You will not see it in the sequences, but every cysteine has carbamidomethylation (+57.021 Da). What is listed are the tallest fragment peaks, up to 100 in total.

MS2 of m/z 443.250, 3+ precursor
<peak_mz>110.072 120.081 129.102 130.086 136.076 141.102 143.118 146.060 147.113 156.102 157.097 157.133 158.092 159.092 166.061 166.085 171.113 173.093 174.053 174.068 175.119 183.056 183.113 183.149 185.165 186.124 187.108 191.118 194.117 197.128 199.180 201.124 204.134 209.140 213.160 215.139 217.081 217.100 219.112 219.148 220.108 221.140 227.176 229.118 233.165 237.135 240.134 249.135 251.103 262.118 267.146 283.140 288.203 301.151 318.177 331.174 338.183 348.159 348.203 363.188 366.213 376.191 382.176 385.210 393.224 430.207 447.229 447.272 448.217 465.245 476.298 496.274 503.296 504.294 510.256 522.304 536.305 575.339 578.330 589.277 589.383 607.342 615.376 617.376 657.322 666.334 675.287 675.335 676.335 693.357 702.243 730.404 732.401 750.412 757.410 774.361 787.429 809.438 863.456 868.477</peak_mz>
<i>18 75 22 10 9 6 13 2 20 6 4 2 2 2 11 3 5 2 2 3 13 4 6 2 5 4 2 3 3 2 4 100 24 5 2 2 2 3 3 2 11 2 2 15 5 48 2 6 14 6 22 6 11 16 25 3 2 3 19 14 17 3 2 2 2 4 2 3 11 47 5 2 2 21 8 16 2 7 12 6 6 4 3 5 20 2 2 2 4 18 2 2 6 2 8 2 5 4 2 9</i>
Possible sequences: unassigned

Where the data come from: Species in the dataset: Spodoptera frugiperda and Trichoplusia ni. Sample conditions: strain: Sf21; material: cells; extract: tryptic peptides, high pH reversed-phase prefractionated; method: MaxQuant Andromeda peak list, HCD FTMS. Digestion protease: trypsin. Note that fragments of known charge are reported as if singly charged.